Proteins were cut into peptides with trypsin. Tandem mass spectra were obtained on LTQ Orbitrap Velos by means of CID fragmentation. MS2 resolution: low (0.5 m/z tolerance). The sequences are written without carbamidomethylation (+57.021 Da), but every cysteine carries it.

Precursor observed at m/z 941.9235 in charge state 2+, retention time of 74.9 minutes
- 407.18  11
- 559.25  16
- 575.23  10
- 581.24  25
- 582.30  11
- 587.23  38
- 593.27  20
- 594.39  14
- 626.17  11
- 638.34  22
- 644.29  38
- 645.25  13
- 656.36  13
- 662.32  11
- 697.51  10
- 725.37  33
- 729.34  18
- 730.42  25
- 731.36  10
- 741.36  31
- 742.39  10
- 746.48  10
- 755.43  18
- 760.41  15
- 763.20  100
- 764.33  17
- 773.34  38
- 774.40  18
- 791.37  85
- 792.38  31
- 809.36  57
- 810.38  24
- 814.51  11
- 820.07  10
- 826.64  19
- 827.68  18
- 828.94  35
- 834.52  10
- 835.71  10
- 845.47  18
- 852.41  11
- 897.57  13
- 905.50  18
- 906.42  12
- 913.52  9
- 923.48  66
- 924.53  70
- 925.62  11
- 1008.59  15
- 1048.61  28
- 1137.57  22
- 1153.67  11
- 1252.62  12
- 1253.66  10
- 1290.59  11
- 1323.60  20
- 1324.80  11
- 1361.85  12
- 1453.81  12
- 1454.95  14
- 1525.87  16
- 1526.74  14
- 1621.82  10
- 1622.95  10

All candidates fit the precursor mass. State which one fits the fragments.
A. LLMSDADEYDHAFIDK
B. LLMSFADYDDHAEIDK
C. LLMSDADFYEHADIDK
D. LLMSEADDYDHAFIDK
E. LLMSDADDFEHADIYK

A, namely LLMSDADEYDHAFIDK.

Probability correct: 0.99
Fragment assignments:
593.27	y(5)
730.42	y(6)
845.47	y(7)
1008.59	y(8)
1137.57	y(9)
1252.62	y(10)
1323.60	y(11)
662.32	y(11)++
763.20	y(13)++
828.94	y(14)++
746.48	b(7)
1290.59	b(11)
1621.82	b(14)
731.36	y(6) iso1
1253.66	y(10) iso1
1622.95	b(14) iso1